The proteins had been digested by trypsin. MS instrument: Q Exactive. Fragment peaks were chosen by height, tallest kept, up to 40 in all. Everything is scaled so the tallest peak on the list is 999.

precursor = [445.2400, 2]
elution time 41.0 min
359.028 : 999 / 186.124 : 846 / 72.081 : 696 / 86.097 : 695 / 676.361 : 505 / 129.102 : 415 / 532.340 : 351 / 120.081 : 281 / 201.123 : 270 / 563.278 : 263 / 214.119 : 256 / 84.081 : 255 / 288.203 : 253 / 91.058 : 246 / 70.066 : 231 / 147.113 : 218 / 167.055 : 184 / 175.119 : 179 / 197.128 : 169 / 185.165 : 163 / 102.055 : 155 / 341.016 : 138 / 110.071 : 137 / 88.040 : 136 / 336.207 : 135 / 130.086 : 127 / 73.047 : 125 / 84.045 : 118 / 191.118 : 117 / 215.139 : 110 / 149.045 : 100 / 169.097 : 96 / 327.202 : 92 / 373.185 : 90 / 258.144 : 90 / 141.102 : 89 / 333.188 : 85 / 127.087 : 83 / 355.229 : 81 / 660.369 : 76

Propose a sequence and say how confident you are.
NVLTESAR, probability 0.98

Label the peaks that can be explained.
immonium V (72.081) | immonium E-H2O (84.045) | immonium L/I (86.097) | immonium E (102.055) | y1 (175.119) | a2 (186.124) | b2 (214.119) | b3 (327.202) | y3 (333.188) | y5 (563.278) | y6 (676.361)